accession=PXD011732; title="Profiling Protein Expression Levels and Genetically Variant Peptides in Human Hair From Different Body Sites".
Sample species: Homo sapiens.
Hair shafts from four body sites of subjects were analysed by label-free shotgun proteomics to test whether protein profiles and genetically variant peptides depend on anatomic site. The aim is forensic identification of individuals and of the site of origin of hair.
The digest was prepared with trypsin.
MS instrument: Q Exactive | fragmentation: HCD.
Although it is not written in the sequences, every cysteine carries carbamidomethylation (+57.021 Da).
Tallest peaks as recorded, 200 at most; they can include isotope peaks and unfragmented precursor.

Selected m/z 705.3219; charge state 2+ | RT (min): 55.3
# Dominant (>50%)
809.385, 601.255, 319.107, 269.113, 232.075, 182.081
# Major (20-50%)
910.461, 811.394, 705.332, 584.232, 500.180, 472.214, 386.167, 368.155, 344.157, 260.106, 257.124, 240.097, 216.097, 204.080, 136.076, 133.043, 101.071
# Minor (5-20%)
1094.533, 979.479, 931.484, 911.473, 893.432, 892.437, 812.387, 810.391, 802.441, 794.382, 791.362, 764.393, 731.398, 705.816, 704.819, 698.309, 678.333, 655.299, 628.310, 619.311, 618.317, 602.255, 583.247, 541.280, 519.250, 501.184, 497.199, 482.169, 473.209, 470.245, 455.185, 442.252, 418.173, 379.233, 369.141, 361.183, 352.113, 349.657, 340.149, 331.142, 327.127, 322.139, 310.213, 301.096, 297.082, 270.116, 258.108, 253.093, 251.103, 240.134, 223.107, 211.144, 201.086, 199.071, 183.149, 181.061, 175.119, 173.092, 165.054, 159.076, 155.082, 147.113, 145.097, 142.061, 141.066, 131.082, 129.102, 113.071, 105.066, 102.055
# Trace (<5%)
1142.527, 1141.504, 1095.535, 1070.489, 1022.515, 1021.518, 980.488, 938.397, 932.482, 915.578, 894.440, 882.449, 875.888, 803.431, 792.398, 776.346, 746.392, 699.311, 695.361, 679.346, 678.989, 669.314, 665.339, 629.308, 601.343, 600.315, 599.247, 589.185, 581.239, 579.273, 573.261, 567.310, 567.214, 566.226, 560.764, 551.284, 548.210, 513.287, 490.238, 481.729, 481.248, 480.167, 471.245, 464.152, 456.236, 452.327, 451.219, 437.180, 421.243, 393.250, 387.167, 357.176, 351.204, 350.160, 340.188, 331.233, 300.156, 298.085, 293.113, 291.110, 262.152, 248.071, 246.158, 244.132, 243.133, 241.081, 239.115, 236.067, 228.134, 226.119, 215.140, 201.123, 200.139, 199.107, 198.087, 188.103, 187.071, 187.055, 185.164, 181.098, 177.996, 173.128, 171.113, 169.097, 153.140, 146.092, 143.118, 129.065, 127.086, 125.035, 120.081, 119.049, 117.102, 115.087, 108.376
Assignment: SQQQEPLVCASY - 0.99
Elemental formula: C59H92N16O22S; Precursor error: -0.0 ppm; Cleavages seen: 10 of 11; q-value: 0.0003; Protein: Keratin, type I cuticular Ha3-I (KRT33A, O76009); Observed mass: 1408.629 Da; Cleavage: one end was not made by the enzyme
Peaks accounted for: 101.071 is Imm-Q, 102.055 is Imm-E, 131.082 is int. AS-28, 133.043 is Imm-C(cam), 136.076 is Imm-Y, 141.066 is int. AS-18, 159.076 is int. AS, 182.081 is y1, 183.149 is int. PL-28, 188.103 is a2, 198.087 is b2-18, 199.071 is b2-17, 204.080 is int. CA-28, 211.144 is int. PL, 216.097 is b2, 232.075 is int. CA, 240.097 is int. QE-18, 251.103 is y2-18, 257.124 is int. QQ, 258.108 is int. QE, 260.106 is int. VC, 269.113 is y2, 270.116 is y2 iso1, 301.096 is int. CAS-18, 310.213 is int. PLV, 319.107 is int. CAS, 322.139 is y3-18, 327.127 is b3-17, 331.142 is int. VCA, 340.149 is y3, 340.188 is int. EPL, 344.157 is b3, 368.155 is int. QQE-18, 386.167 is int. QQE, 387.167 is int. QQE iso1, 418.173 is int. VCAS, 455.185 is b4-17, 470.245 is int. PLVC, 471.245 is int. PLVC iso1, 472.214 is b4, 482.169 is y4-18, 500.180 is y4, 501.184 is y4 iso1, 541.280 is int. PLVCA, 573.261 is a5, 581.239 is y5-18, 583.247 is b5-18, 584.232 is b5-17, 599.247 is y5, 601.255 is b5, 602.255 is b5 iso1, 628.310 is int. PLVCAS, 629.308 is int. PLVCAS iso1, 698.309 is b6, 699.311 is b6 iso1, 809.385 is y7, 810.391 is y7 iso1, 811.394 is b7, 893.432 is b8-17, 894.440 is b8-17 iso1, 910.461 is b8, 911.473 is b8 iso1, 1070.489 is b9